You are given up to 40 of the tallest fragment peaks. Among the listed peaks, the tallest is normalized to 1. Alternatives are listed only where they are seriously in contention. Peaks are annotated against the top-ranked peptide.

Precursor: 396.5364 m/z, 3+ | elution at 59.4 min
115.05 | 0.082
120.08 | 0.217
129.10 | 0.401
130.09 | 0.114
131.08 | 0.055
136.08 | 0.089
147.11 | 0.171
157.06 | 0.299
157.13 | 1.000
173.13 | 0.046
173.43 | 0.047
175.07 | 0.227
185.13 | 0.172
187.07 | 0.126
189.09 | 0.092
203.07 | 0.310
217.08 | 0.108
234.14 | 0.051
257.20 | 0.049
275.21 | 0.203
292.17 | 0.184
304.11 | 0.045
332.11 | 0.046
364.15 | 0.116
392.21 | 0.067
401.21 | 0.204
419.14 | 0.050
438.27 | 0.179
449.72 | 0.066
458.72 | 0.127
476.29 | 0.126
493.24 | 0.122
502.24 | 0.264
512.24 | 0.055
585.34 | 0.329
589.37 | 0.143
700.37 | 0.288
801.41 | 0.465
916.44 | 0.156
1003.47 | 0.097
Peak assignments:
- 147.11: y1 +K
- 275.21: y2 +K
- 438.27: y3 +Y
- 585.34: y4 +F
- 700.37: y5 +D
- 801.41: y6 +T
- 401.21: y6^2
- 916.44: y7 +D
- 458.72: y7^2
- 1003.47: y8 +S
- 502.24: y8^2
- 185.13: b2 +AL
- 129.10: y1-H2O
- 130.09: y1-NH3
- 257.20: y2-H2O
- 392.21: y6-H2O^2
- 449.72: y7-H2O^2
- 493.24: y8-H2O^2
- 157.13: a2
- 175.07: int SD-CO
- 189.09: int DT-CO
- 203.07: int SD
- 217.08: int DT
- 292.17: int YK
- 304.11: int SDT
- 332.11: int DTD
- 364.15: int TDF
- 419.14: int SDTD
- 120.08: Imm-F
- 136.08: Imm-Y
Top candidate: ALSDTDFYKK [99%]
Mods: none
Calculated mass: 1186.5870 Da
Error: +0.3 ppm
Measured neutral mass: 1186.587 Da

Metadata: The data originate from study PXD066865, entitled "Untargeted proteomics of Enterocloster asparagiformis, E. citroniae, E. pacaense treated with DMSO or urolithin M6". Recorded for this sample: material: cell lysate; treatment: vehicle (DMSO); time: 4 h. Protease for the digest: trypsin. The data come from Orbitrap Fusion.